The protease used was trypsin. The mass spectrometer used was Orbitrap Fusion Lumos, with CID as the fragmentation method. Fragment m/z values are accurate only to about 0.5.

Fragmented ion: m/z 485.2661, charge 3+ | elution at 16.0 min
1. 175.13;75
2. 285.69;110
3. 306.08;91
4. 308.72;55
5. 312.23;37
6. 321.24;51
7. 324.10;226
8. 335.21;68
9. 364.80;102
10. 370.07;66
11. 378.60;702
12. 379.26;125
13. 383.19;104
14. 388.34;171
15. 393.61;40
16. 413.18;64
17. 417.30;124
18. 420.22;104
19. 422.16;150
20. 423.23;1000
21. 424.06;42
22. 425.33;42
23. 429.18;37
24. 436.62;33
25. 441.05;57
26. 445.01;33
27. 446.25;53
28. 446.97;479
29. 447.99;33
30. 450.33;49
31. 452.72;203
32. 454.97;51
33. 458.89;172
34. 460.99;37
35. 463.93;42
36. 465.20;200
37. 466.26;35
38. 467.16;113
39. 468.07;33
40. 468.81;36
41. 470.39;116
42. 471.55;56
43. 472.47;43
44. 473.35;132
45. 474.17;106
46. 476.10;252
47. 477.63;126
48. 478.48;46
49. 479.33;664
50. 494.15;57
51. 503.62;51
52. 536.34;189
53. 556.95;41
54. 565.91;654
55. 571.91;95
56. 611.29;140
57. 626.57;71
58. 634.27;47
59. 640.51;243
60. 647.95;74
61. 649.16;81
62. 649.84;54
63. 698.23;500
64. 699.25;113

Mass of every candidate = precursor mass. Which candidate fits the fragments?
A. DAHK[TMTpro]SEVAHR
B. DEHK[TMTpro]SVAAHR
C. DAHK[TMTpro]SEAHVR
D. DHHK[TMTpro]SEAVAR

Candidate A, DAHK[TMTpro]SEVAHR.

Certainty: high, 99%
Labelled peaks: 423.23 = y8^3; 378.60 = b4^2; 479.33 = prec-18^3; 565.91 = y7^2; 698.23 = y6; 446.97 = y9^3; 640.51 = b9^2; 324.10 = b3; 465.20 = y4-17; 536.34 = b7^2; 422.16 = b5^2; 611.29 = y5; 699.25 = y6 iso1; 383.19 = y3; 571.91 = b8^2; 306.08 = b3-18 or y5^2; 175.13 = y1; 312.23 = y2; 466.26 = y4-17 iso1